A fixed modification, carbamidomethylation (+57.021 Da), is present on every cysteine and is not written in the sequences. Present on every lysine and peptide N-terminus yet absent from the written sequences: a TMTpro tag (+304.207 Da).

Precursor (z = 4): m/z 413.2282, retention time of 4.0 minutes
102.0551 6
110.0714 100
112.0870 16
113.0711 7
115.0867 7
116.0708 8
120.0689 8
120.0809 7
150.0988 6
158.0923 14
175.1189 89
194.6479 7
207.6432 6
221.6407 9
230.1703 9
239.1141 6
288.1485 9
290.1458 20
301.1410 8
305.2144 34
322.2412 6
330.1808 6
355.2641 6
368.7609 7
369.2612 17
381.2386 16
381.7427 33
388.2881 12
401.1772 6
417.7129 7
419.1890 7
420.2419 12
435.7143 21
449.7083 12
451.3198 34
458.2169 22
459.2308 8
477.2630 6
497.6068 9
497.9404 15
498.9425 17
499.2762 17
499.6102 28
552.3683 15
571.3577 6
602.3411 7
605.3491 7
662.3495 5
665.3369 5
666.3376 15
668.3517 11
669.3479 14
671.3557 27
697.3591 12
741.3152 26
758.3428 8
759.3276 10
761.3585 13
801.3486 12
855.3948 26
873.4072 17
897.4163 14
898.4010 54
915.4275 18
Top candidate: DGM[+15.9949]HHTVTK
Probability correct: 98%
Modifications: oxidation on M3 | Monoisotopic mass: 1648.8852 Da | Precursor mass error: -0.9 ppm | Taxon: Mus musculus | Observed mass: 1648.884 Da | Stretches of unproven order: M3-H4, T6-V7
Peak annotations:
102.0551 6 ?
110.0714 100 immonium H
112.0870 16 ?
113.0711 7 ?
115.0867 7 ?
116.0708 8 ?
120.0689 8 ?
120.0809 7 ?
150.0988 6 ?
158.0923 14 ?
175.1189 89 ?
194.6479 7 ?
207.6432 6 ?
221.6407 9 ?
230.1703 9 ?
239.1141 6 ?
288.1485 9 ?
290.1458 20 ?
301.1410 8 ?
305.2144 34 tag ion
322.2412 6 ?
330.1808 6 ?
355.2641 6 ?
368.7609 7 ?
369.2612 17 ?
381.2386 16 ?
381.7427 33 ?
388.2881 12 ?
401.1772 6 ?
417.7129 7 ?
419.1890 7 ?
420.2419 12 b1+
435.7143 21 ?
449.7083 12 b5++
451.3198 34 y1+
458.2169 22 ?
459.2308 8 ?
477.2630 6 b2+
497.6068 9 ?
497.9404 15 ?
498.9425 17 ?
499.2762 17 ?
499.6102 28 ?
552.3683 15 y2+
571.3577 6 ?
602.3411 7 ?
605.3491 7 ?
662.3495 5 ?
665.3369 5 ?
666.3376 15 ?
668.3517 11 ?
669.3479 14 ?
671.3557 27 ?
697.3591 12 b4-CH4SO+
741.3152 26 ?
758.3428 8 ?
759.3276 10 ?
761.3585 13 b4+
801.3486 12 ?
855.3948 26 ?
873.4072 17 ?
897.4163 14 ?
898.4010 54 ?
915.4275 18 ?

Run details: The biological material was derived from Mus musculus. The sample: material: hematopoietic progenitor cells; extract: total proteome; mixed genotypes: Csnk1a1 wild type, heterozygous floxed, haploinsufficient, E98V mutant; fraction: 28. Proteins were digested with trypsin. Which instrument and fragmentation? Orbitrap Exploris 480 and HCD.